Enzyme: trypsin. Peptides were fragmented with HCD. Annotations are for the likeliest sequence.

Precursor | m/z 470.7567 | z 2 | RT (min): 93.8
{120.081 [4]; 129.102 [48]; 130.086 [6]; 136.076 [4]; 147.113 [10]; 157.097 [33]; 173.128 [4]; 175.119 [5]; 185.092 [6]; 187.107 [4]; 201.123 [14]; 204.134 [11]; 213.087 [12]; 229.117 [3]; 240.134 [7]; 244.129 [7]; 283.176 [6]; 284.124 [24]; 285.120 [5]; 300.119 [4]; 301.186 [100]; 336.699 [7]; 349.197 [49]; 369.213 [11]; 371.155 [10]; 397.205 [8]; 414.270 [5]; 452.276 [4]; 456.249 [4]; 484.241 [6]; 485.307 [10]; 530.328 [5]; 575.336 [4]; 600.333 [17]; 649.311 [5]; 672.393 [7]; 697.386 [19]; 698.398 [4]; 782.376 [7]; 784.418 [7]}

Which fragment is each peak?
y3: 301.186
y7²⁺: 349.197
a1: 129.102
b1: 157.097
int. PDA: 284.124
y7: 697.386
y6: 600.333
int. PD: 213.087
y2: 204.134
y1: 147.113
y5: 485.307
int. SPDA: 371.155
int. PDAI: 397.205
y8: 784.418
b2: 244.129
y3-H2O: 283.176
y1-NH3: 130.086
int. SP: 185.092
y4: 414.270
y2-NH3: 187.107
int. SPD: 300.119

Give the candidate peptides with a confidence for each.
* (+43.01)-LSPDAIPGK, 0.99

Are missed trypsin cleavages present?
Zero.

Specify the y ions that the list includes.
y1, y2, y3, y4, y5, y6, y7 and y8.

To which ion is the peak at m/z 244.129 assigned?
m/z 244.129: b2, the first 2 residues (LS), charge 1+.

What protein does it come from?
Fatty acid synthase (FASN, P49327), residues 1583 to 1591.